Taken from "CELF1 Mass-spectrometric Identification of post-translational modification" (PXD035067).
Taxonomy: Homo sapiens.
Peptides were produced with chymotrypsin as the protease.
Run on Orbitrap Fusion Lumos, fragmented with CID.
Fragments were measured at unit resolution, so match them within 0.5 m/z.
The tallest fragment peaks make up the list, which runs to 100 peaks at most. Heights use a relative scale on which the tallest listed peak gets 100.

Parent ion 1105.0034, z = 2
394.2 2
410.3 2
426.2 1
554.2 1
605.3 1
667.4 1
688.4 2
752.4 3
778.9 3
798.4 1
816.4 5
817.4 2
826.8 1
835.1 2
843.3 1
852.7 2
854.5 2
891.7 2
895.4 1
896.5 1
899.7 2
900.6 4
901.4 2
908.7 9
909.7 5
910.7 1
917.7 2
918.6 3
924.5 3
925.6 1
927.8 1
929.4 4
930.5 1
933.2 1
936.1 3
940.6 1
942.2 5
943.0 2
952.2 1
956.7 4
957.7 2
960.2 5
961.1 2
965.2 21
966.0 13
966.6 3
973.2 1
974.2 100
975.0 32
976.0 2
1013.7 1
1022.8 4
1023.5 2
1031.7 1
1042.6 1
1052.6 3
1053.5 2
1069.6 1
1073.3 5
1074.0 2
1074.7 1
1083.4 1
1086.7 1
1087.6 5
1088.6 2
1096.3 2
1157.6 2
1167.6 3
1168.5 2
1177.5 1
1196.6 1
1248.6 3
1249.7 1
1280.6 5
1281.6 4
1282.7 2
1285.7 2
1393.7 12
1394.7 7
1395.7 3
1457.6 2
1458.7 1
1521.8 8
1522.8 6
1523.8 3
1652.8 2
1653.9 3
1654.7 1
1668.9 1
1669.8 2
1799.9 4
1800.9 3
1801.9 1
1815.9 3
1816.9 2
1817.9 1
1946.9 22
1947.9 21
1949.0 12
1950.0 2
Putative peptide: HLPQEFGDQDILQMFM[+15.9949]PF
Probability: 40%
Runners-up: HLPQEFGDQDLLQMFM[+15.9949]PF (confidence 40%); HLPQEFGDQDILQM[+15.9949]FMPF (confidence 15%)
Measured neutral mass: 2207.992 Da
Labelled peaks (best match):
688.4	y5
752.4	b6
816.4	y6
817.4	y6 M+1
924.5	b8
925.6	b8 M+1
929.4	y7
930.5	y7 M+1
965.2	b16-18^2
974.2	b16^2
1052.6	b9
1053.5	b9 M+1
1167.6	b10
1168.5	b10 M+1
1280.6	b11
1281.6	b11 M+1
1285.7	y10
1393.7	b12
1394.7	b12 M+1
1521.8	b13
1522.8	b13 M+1
1652.8	b14
1799.9	b15
1800.9	b15 M+1
1946.9	b16
1947.9	b16 M+1